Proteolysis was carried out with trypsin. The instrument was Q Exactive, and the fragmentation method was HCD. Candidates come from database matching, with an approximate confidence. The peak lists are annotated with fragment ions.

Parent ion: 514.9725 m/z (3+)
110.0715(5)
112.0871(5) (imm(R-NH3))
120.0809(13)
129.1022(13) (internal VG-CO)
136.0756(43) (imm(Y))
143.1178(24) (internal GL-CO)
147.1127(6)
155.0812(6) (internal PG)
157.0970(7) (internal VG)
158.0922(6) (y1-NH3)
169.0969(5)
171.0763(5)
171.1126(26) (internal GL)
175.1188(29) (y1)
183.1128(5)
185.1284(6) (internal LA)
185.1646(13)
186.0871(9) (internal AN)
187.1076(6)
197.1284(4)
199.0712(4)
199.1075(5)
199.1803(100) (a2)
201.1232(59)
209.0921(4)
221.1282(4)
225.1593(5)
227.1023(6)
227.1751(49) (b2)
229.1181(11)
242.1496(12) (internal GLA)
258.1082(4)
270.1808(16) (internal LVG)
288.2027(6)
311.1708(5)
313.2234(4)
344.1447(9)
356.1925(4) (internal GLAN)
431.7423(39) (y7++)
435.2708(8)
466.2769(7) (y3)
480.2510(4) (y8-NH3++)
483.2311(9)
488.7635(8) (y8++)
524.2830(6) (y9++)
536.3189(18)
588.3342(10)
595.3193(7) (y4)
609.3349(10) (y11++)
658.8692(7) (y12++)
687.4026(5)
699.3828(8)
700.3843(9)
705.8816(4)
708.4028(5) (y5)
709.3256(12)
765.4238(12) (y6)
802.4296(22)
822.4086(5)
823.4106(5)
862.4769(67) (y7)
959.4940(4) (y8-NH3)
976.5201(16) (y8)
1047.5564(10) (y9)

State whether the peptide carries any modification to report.
Nope.

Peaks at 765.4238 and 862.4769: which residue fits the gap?
The residue matching the gap of 97.0531 is proline (P), residue mass 97.0528.

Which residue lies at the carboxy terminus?
Arginine (R)

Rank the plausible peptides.
LLVGLANPGLEYKR
P(correct): 99%
Alternatives: nothing close

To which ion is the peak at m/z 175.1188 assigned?
m/z 175.1188 represents y1, namely the last residue (R), charge 1+.

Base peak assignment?
The m/z 199.1803 peak is a2, meaning the first 2 residues (LL), charge 1+, minus CO.

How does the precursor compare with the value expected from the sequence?
+1.8 ppm, based on a calculated m/z of 514.9716.

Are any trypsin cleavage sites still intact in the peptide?
The chain stayed uncut after K13, which makes 1.